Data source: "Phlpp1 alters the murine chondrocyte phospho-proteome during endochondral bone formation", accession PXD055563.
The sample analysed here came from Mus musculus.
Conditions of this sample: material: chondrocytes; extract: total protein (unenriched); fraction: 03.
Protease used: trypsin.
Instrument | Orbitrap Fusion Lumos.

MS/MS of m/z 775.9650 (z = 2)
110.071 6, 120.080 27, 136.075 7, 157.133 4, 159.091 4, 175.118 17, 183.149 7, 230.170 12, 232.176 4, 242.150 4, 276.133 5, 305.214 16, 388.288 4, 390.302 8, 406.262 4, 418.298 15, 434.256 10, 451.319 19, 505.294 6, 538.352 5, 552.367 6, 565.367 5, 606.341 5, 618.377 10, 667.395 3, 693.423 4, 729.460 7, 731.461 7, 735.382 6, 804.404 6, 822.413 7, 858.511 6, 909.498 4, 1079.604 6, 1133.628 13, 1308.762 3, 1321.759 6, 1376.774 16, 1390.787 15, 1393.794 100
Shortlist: {"[+304.2071]-IFQESIGLAIR": "99%"}
Calculated monoisotopic mass: 1549.9153 Da
Error: +0.1 ppm
Backbone bonds with an ion: 7 of 10
Source protein: Inositol 1,4,5-trisphosphate-gated calcium channel ITPR3 (Itpr3, P70227)
Position in protein: 1749-1759
Organism: Mus musculus
Neutral mass: 1549.915 Da
Annotation:
175.118	y1 +R
729.460	y7
858.511	y8 +E
1133.628	y10 +FQ
418.298	b1 +[+304.2071]-I
565.367	b2 +F
693.423	b3 +Q
909.498	b5 +ES
1079.604	b7 +IG
390.302	a1
242.150	internal-GLA
120.080	immonium F
305.214	intact tag
Likely also present: [+304.2071]-EATESFASDPILYRPVAVALDTK[+304.2071], 4+, precursor 776.18. Ions: y1 451.319, b2 505.294, y2 552.367, b3 606.341, y3 667.395, b4 735.382, b5 822.413